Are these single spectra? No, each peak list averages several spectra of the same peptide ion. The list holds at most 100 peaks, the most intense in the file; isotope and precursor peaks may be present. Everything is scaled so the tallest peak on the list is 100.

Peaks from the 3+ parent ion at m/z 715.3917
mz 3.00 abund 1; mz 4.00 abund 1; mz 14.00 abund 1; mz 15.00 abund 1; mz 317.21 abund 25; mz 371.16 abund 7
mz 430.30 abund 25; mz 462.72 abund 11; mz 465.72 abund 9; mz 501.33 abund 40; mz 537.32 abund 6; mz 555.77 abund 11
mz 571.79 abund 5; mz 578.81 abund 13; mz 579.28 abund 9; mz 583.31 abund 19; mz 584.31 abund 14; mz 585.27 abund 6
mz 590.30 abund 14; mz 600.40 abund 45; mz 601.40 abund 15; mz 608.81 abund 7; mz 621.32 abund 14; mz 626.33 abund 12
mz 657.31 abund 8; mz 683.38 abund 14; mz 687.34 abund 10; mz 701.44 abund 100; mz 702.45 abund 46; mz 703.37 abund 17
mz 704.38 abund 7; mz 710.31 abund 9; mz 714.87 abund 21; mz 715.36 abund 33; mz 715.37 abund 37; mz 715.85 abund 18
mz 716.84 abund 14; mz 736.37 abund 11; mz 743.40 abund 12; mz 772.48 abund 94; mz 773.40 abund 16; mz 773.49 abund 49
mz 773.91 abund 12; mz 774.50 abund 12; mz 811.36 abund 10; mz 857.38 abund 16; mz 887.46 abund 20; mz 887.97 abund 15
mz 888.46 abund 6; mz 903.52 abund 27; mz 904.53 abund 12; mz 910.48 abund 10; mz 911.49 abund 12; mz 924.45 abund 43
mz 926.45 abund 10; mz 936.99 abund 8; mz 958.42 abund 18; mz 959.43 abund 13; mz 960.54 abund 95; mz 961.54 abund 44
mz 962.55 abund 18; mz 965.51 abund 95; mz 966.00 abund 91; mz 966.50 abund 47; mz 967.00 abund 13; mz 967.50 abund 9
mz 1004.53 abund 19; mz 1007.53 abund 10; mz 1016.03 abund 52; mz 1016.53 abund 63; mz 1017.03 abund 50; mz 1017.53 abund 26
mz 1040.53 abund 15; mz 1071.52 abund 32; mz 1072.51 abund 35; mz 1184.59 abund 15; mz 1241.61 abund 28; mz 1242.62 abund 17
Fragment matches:
mz,ion
317.21,y3+
430.30,y4+
462.72,b9++
501.33,y5+
537.32,y11++
600.40,y6+
601.40,y6+ M+1
621.32,b12++
701.44,y7+
702.45,y7+ M+1
715.37,parent+++
772.48,y8+
773.40,y15++
773.49,y8+ M+1
773.91,y15++ M+1
774.50,y8+ M+2
887.46,y17++
887.97,y17++ M+1
888.46,y17++ M+2
903.52,y9+
904.53,y9+ M+1
924.45,b9+
936.99,y18++
960.54,y10+
961.54,y10+ M+1
962.55,y10+ M+2
965.51,y19++
966.00,y19++ M+1
966.50,y19++ M+2
967.00,y19++ M+3
1007.53,y20-NH3++
1016.03,y20++
1016.53,y20++ M+1
1017.03,y20++ M+2
1017.53,y20++ M+3
1071.52,b10+
1072.51,b10+ M+1
1184.59,b11+
1241.61,b12+
1242.62,b12+ M+1
Top hit: ITGVVEHGMFLGMATVAIVAK
Posterior probability: 0.99
Cleavages seen: 15 of 20

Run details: The analysed material came from Zea mays. MS/MS fragmentation: CID.